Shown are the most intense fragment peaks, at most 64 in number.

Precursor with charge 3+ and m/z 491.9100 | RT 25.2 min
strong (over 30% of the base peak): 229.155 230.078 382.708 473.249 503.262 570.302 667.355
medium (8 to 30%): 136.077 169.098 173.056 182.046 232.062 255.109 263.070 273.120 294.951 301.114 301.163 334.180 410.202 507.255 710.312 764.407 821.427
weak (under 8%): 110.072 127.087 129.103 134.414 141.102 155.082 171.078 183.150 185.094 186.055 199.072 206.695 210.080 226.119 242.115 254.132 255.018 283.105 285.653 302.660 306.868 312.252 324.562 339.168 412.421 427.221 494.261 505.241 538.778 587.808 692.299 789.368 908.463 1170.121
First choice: GDGAPAPSGPPPPGSGR
P(correct): 99%
PTMs: none
Formula: C62H96N20O22
Calculated monoisotopic mass: 1472.7008 Da
Precursor error: +5.0 ppm
Matched intensity: 67%
Backbone bonds with an ion: 11 of 16
Source protein: Receptor expression-enhancing protein 1 (REEP1, Q9H902)
Peak assignments: 127.087 = GP-CO internal, 141.102 = AP-CO internal, 155.082 = GP internal, 169.098 = AP internal, 173.056 = b2, 185.094 = PS internal, 226.119 = GAP internal, 230.078 = b3, 242.115 = PSG internal, 273.120 = a4, 283.105 = b4-H2O, 285.653 = y6++, 301.114 = b4, 301.163 = y3-H2O, 334.180 = y7++, 339.168 = PSGP internal, 382.708 = y8++, 410.202 = PAPSG internal, 473.249 = y5, 494.261 = y11-H2O++, 503.262 = y11++, 507.255 = PAPSGP internal, 538.778 = y12++, 570.302 = y6, 667.355 = y7, 692.299 = b9-H2O, 710.312 = b9, 764.407 = y8, 821.427 = y9, 908.463 = y10

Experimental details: The sample derives from Homo sapiens. The proteins underwent trypsin digestion. Peptide fragmentation: HCD.